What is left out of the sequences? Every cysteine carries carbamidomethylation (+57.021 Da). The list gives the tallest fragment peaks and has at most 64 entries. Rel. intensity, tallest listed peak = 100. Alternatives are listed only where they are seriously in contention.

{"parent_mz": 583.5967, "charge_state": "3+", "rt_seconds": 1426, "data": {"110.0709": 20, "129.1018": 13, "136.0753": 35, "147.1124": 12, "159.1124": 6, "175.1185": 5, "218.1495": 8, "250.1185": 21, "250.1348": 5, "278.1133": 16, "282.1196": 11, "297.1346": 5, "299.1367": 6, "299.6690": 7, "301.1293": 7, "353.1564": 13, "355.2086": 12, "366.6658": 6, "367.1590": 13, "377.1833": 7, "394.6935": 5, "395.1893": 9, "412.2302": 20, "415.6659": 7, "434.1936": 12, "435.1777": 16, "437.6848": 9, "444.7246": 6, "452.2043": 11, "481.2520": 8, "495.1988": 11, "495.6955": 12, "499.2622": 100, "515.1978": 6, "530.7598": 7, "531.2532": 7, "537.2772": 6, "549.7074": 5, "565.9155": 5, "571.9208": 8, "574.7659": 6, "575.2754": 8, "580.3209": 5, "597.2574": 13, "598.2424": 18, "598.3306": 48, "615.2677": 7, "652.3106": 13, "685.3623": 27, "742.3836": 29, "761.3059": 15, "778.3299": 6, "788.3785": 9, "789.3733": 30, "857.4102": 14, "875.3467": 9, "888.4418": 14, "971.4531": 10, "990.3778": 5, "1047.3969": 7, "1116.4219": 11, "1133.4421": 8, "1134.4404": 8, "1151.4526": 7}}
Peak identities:
ion	m/z
y1	147.1124
y2	218.1495
y3	355.2086
y4	412.2302
y5	499.2622
y5 2+	250.1348
y6	598.3306
y6 2+	299.6690
y7	685.3623
y8	742.3836
y9	857.4102
y10	971.4531
b3	452.2043
b4	615.2677
b5	778.3299
b9	1151.4526
y1-H2O	129.1018
y5-H2O	481.2520
y6-H2O	580.3209
b2-H2O	297.1346
b3-H2O	434.1936
b3-NH3	435.1777
b4-H2O	597.2574
b4-NH3	598.2424
b5-NH3	761.3059
b6-NH3	875.3467
b6-H2O 2+	437.6848
b7-NH3	990.3778
b7-H2O 2+	495.1988
b7-NH3 2+	495.6955
b8-NH3	1047.3969
b9-H2O	1133.4421
internal YN-CO	250.1185
internal YN	278.1133
internal SGH	282.1196
internal HY	301.1293
internal SGHA	353.1564
H immonium	110.0709
Y immonium	136.0753
b9-H2O isotope	1134.4404
Peptide: QWHYYNDGSVSGHAK
Assignment confidence: very strong, 99%
Modified residues: none
Molecular formula: C78H105N23O24
Precursor mass error: -1.1 ppm
Matched intensity: 75%
Backbone bonds with an ion: 12 of 14
Observed mass: 1747.768 Da
Order taken from the database: Q1-H3

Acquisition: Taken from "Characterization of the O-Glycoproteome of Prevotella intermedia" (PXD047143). The sample under study is from Prevotella intermedia ATCC 25611 = DSM 20706. Experimental condition: strain: ATCC 25611. Digestion protease: trypsin. These spectra were measured on Orbitrap Fusion Lumos.